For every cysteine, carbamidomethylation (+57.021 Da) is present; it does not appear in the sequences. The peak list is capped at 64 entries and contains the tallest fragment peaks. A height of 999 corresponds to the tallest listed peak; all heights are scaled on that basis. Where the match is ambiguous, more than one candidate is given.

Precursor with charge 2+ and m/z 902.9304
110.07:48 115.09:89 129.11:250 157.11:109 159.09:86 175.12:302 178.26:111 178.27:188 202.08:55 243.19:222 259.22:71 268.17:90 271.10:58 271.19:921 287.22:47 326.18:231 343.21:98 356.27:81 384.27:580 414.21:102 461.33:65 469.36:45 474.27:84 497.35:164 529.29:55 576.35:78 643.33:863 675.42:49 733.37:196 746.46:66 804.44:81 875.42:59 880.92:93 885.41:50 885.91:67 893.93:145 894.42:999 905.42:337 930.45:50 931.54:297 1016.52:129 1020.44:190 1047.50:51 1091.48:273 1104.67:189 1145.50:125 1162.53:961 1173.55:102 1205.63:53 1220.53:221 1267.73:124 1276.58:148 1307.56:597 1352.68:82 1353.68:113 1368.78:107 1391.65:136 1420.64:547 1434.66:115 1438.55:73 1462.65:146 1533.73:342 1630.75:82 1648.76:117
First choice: RQEAFGWTADNWPAR
Certainty: firm
PTMs: none
Chemical formula: C81H113N25O23
Calculated monoisotopic mass: 1803.8441 Da
Mass error: +1.2 ppm
Matched intensity: 40%
Backbone bonds with an ion: 9 of 14
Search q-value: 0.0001
Organism: Rhizobium etli
Neutral mass: 1803.846 Da
Order not shown by the fragments: Q2-E3, A4-F5, G6-W7, T8-A9, P13-A14
Identified fragments: y1-H2O 157.11; imm W 159.09; y1 175.12; y3-NH3 326.18; y3 343.21; b3 414.21; y4 529.29; y5 643.33; b7 875.42; precursor-H2O++ 893.93; precursor-NH3++ 894.42; y8 930.45; b9 1047.50; b10-NH3 1145.50; b10 1162.53; y10 1173.55; b11 1276.58; y12 1391.65; a12 1434.66; b12 1462.65; b14 1630.75; y14 1648.76

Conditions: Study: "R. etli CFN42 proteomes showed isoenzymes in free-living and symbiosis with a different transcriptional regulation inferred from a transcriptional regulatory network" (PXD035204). The material is from Rhizobium etli CFN 42. Recorded for this sample: strain: CFN42; material: free-living cells; setting: free-living culture; time: 6 h growth; medium: minimal medium with ammonium chloride and succinate. Protease for the digest: trypsin. Fragmentation by HCD; spectra measured on LTQ.